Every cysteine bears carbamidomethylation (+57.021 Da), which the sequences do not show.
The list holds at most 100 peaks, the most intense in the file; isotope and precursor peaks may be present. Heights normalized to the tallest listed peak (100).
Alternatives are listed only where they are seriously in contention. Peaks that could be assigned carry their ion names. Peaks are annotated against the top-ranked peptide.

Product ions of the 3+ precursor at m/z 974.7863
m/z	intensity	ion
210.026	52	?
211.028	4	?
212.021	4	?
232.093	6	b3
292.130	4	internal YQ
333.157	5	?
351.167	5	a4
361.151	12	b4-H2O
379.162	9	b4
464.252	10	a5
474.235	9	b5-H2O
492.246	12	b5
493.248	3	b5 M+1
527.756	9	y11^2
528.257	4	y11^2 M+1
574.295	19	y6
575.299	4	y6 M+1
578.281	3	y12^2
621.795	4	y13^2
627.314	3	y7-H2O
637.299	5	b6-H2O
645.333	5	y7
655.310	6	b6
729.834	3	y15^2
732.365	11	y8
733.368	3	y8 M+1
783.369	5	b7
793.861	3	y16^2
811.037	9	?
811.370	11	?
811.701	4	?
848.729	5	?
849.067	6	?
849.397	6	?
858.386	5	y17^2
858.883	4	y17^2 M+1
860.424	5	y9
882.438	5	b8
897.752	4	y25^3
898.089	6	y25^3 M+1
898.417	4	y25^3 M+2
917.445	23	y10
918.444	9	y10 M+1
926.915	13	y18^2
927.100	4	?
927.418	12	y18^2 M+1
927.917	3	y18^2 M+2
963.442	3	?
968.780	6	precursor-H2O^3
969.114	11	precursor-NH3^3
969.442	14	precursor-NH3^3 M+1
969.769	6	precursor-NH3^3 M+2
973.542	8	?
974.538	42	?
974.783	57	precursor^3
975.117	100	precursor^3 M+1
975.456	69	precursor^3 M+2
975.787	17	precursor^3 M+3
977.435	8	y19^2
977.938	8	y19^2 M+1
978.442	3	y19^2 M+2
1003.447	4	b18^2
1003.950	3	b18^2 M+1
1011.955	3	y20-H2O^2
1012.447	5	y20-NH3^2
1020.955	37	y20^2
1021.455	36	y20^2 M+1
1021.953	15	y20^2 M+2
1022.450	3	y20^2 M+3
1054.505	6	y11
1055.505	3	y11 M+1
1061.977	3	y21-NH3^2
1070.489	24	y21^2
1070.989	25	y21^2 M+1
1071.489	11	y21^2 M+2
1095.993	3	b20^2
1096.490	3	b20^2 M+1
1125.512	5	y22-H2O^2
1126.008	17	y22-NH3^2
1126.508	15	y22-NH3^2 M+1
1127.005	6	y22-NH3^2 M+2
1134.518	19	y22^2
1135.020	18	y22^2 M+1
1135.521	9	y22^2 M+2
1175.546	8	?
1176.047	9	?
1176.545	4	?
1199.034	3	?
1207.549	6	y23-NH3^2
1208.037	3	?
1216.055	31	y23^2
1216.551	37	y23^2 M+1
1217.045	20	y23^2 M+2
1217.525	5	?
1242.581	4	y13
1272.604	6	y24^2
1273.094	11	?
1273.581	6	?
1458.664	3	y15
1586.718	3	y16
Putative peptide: SGSFLYQVSTHEQSESTHGQSAPSTGGR
Confidence in the match: 0.90
Chemical formula: C121H184N38O47; Monoisotopic mass: 2921.3176 Da; Precursor mass error: +6.7 ppm; Explained intensity: 82%; Cleavages seen: 19 of 27; Order taken from the database: S1-S3, S14-E15, P23-R28

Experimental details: Origin (species): Homo sapiens. Experimental condition: material: reconstructed human epidermis. The digest was prepared with trypsin. Mass spectrometer used: Q Exactive HF.